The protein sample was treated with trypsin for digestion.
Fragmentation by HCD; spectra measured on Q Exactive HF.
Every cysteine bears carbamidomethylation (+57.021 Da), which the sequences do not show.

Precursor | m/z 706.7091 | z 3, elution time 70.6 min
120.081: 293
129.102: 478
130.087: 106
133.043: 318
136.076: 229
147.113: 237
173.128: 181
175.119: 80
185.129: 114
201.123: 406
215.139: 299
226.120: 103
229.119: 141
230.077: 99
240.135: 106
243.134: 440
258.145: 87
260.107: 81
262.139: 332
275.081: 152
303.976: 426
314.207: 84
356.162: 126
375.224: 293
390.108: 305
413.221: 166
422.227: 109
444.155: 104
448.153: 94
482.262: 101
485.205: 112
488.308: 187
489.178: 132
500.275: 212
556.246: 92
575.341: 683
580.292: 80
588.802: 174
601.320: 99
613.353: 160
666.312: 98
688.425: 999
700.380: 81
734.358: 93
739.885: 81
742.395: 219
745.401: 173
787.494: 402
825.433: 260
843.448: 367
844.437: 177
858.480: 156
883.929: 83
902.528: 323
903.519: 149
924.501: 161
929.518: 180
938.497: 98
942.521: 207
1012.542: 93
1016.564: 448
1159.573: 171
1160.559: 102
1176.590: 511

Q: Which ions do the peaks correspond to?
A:
ion	m/z
y1 +K	147.11
y2 +D	262.14
y3 +L	375.22
y4 +L	488.31
y5 +S	575.34
y6 +L	688.43
y7 +V	787.49
y8 +D	902.53
y9 +N	1016.56
y10 +C	1176.59
y10^2+	588.80
y16^2+	938.50
b2 +IE	243.13
b4 +KE	500.28
b5 +L	613.35
b6 +E	742.40
b7 +T	843.45
b7^2+	422.23
b8 +V	942.52
b11^2+ +CND	666.31
y1-H2O	129.10
y1-NH3	130.09
y10-NH3	1159.57
y10-NH3^2+	580.29
b4-H2O	482.26
b7-H2O	825.43
b7-H2O^2+	413.22
b8-H2O	924.50
a2	215.14
int(TV-CO)	173.13
int(TV)	201.12
int(LD)	229.12
int(ND)	230.08
int(EK-H2O)	240.14
int(EK)	258.15
int(VC)	260.11
int(CN)	275.08
int(LSL)	314.21
int(CND)	390.11
int(VCND)	489.18
immonium C(cam)	133.04

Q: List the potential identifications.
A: IEKELETVCNDVLSLLDK [high]

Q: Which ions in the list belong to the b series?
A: b2, b4, b5, b6, b7, b8 and b11.